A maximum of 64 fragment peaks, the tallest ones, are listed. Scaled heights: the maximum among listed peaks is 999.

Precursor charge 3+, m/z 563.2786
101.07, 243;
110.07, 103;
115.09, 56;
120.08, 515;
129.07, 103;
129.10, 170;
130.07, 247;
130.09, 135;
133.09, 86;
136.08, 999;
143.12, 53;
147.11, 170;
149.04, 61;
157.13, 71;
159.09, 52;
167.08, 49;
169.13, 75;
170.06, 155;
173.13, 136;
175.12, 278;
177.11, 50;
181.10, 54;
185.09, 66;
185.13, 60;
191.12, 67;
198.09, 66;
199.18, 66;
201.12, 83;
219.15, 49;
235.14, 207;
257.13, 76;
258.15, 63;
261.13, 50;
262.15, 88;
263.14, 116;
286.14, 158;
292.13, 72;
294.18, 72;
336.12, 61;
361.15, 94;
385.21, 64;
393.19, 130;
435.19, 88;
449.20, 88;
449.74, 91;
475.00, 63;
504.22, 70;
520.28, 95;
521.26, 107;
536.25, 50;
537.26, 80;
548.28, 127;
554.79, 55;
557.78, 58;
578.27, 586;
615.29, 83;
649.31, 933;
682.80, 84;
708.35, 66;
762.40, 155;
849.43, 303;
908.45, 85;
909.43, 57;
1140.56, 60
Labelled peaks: y1 175.12 | y2 262.15 | y3 393.19 | y4 521.26 | y4(2+) 261.13 | y5 578.27 | y6 649.31 | y7 762.40 | y8 849.43 | y10 1140.56 | b2 263.14 | b4 435.19 | b5 548.28 | y4-17 504.22 | a2 235.14 | a5 520.28 | AG internal 129.07 | LA-28 internal 157.13 | SL-28 internal 173.13 | LA internal 185.13 | SL internal 201.12 | AGQ internal 257.13 | DGI internal 286.14 | YQ internal 292.13 | YDG internal 336.12 | YDGI internal 449.20 | imm. Q 101.07 | imm. Y 136.08
Candidates, best first:
  VYDGIYQSLAGQMSR, probability 0.99
Molecular formula: C73H114N20O24S; Theoretical neutral mass: 1686.8036 Da; Mass error: +6.2 ppm; Share of listed intensity explained: 62%; Backbone bonds with an ion: 11 of 14; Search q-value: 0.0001; Protein: tRNA threonylcarbamoyladenosine dehydratase 2 (TCD2, P36101); Location: 333-347

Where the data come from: Organism(s): Saccharomyces cerevisiae. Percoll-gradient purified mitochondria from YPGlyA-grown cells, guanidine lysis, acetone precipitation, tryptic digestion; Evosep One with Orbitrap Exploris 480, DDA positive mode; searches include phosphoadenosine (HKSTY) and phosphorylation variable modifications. Conditions of this sample: material: mitochondria; genotype: fmp40 deletion; method: Orbitrap Exploris 480, DDA positive mode. Protease: trypsin. Frag. method: HCD.